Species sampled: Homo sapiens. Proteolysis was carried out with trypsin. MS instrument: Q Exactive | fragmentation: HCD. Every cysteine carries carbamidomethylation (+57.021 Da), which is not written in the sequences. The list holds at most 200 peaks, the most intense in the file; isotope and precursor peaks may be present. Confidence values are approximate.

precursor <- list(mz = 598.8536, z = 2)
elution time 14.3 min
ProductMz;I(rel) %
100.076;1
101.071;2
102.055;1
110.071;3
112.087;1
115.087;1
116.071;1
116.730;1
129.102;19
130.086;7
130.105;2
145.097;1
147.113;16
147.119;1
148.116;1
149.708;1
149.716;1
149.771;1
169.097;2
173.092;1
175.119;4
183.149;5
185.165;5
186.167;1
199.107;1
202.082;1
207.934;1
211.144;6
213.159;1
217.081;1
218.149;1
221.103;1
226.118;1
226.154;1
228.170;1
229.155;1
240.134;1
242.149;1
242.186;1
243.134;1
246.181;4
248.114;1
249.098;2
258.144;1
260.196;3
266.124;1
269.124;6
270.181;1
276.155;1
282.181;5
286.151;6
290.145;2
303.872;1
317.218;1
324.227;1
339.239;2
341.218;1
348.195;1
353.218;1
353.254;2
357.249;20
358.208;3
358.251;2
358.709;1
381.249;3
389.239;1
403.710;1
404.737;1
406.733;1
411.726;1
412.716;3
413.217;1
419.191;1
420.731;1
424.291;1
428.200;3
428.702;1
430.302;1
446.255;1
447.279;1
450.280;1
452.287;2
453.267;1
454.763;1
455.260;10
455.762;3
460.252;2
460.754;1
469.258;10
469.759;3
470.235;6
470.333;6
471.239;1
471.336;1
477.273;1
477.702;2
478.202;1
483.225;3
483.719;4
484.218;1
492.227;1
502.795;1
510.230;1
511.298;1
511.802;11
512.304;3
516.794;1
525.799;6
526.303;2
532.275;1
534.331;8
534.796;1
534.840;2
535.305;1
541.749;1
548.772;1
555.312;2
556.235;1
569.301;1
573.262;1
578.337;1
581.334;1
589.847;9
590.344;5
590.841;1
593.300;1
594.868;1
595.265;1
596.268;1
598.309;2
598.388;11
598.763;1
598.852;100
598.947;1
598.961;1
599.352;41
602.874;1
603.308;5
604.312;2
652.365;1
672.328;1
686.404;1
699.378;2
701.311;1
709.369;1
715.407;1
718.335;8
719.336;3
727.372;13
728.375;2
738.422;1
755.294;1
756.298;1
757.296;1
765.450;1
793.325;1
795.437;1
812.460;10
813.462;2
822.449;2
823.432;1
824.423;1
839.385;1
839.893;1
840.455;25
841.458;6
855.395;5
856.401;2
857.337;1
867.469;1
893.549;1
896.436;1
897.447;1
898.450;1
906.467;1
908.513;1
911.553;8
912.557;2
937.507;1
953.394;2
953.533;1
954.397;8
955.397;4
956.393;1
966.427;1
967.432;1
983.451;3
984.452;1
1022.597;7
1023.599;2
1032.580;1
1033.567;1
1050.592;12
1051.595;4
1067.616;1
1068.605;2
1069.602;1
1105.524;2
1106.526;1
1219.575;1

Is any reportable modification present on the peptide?
The answer is no.

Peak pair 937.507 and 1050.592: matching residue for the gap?
Between the peaks lies a gap of 113.085, matching leucine or isoleucine (L/I), for which the residue mass is 113.084.

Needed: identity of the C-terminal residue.
Lysine [K].

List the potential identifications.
{"ERPKSELPLK": "almost certain, 99%"}

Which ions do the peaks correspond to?
598.85 → precursor++
599.35 → precursor++ isotope
840.46 → b7+
357.25 → y3+
129.10 → y1-H2O+
147.11 → y1+
727.37 → b6+
1050.59 → b9+
812.46 → a7+
469.26 → b8++
589.85 → precursor-H2O++
911.55 → y8+
534.33 → y9++
1022.60 → a9+
130.09 → y1-NH3+
269.12 → b2-NH3+
841.46 → b7+ isotope
211.14 → LP internal
286.15 → b2+
470.33 → y4+
525.80 → b9++
183.15 → LP-CO internal
590.34 → precursor-H2O++ isotope
1051.60 → b9+ isotope
260.20 → y2+
469.76 → b8++ isotope
1023.60 → a9+ isotope
728.38 → b6+ isotope
460.25 → b8-H2O++
813.46 → a7+ isotope
912.56 → y8+ isotope
555.31 → PKSEL internal
822.45 → b7-H2O+
358.25 → y3+ isotope
526.30 → b9++ isotope
130.11 → y1-H2O+ isotope
339.24 → y3-H2O+
699.38 → a6+
516.79 → b9-H2O++
420.73 → b7++
411.73 → b7-H2O++
937.51 → b8+
453.27 → ELPL internal
823.43 → b7-NH3+
324.23 → LPL internal
590.84 → precursor-H2O++ 2nd isotope
242.19 → y2-H2O+
686.40 → y6+
511.30 → b4+
893.55 → y8-H2O+
1033.57 → b9-NH3+
148.12 → y1+ isotope
460.75 → b8-H2O++ isotope
226.15 → PK internal
447.28 → y8-H2O++
652.37 → PKSELP internal
1032.58 → b9-H2O+
217.08 → SE internal
243.13 → EL internal
112.09 → imm. R-NH3
471.34 → y4+ isotope
102.06 → a1+

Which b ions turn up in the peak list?
b2, b4, b6, b7, b8 and b9.